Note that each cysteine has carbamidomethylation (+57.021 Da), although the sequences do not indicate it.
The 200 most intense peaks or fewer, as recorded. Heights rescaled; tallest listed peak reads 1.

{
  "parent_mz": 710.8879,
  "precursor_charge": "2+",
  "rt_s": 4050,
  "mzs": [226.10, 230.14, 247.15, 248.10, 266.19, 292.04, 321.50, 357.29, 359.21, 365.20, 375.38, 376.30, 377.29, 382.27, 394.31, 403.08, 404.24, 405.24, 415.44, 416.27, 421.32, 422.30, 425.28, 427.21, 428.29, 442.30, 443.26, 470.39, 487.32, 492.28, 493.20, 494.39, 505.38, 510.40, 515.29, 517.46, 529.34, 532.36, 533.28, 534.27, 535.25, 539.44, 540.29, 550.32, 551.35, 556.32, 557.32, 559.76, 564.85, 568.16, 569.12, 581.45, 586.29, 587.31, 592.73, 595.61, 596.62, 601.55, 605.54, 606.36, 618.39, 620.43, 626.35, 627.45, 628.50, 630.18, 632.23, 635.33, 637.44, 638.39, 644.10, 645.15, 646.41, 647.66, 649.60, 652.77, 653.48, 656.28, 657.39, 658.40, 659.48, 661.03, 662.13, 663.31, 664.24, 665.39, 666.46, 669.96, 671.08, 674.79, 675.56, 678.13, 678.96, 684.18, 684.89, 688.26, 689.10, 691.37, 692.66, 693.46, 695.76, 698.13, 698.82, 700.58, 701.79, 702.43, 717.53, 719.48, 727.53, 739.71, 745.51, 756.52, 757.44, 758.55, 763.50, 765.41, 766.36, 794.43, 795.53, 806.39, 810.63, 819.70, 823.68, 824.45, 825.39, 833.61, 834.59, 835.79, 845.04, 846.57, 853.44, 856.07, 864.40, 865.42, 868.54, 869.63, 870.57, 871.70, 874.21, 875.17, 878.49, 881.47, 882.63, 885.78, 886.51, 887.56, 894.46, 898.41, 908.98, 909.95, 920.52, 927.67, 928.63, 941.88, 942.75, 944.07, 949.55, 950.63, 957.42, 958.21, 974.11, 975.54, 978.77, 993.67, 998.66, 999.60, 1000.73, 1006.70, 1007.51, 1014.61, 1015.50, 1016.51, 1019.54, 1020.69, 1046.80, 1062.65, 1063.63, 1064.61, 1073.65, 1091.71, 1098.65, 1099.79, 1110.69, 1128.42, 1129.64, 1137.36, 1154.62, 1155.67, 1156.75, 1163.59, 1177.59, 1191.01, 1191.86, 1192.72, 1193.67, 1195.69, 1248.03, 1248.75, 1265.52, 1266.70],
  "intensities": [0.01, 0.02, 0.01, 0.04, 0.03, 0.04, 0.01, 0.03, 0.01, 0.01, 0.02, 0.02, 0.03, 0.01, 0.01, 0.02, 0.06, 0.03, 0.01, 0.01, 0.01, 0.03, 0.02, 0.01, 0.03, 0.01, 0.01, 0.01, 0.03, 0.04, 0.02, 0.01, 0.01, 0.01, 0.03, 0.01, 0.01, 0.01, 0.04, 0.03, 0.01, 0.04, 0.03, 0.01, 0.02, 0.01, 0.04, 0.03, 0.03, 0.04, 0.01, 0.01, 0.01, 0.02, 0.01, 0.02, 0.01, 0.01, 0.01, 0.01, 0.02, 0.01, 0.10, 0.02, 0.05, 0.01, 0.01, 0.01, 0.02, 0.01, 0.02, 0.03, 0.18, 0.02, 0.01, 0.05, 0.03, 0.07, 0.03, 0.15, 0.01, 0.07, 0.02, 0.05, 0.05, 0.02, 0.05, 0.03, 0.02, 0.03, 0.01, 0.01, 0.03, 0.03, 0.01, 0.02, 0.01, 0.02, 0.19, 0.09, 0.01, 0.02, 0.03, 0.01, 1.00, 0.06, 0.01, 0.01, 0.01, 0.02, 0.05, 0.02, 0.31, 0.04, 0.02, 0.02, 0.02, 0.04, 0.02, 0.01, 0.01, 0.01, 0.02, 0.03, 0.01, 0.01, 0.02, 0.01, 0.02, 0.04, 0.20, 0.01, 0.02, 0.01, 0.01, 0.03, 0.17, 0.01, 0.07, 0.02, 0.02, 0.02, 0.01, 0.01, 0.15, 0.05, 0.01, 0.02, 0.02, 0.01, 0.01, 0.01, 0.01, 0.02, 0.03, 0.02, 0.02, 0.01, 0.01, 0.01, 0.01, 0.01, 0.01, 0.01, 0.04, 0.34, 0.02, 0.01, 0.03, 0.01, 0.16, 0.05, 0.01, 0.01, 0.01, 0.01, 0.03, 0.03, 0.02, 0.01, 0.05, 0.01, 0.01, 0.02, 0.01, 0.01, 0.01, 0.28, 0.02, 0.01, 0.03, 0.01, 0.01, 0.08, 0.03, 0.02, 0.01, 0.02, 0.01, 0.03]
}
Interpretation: EK(+8)GVEIVTEAMAK(+8) (99%)
Calculated monoisotopic mass: 1419.7614 Da; Cleavages seen: 10 of 12; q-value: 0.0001; Order taken from the database: E1-K2, M11-A12
Annotated peaks: 357.29 [y3]; 428.29 [y4]; 557.32 [y5]; 658.40 [y6]; 757.44 [y7]; 870.57 [y8]; 999.60 [y9]; 1098.65 [y10]; 1155.67 [y11]; 266.19 [b2]; 422.30 [b4]; 763.50 [b7]; 1064.61 [b10]; 1266.70 [b12]; 853.44 [y8-17]; 404.24 [b4-18]; 533.28 [b5-18]; 745.51 [b7-18]; 846.57 [b8-18]; 1177.59 [b11-18]; 646.41 [b6-18 or y12^2+]; 701.79 [parent-18^2+]; 659.48 [y6 isotope]; 758.55 [y7 isotope]; 871.70 [y8 isotope]; 1000.73 [y9 isotope]; 1099.79 [y10 isotope]; 1156.75 [y11 isotope]

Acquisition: Material from Staphylococcus aureus subsp. aureus str. Newman was analysed. Cleavage enzyme: trypsin. The data were collected using CID fragmentation. The fragment scans are low resolution (about ±0.5 m/z).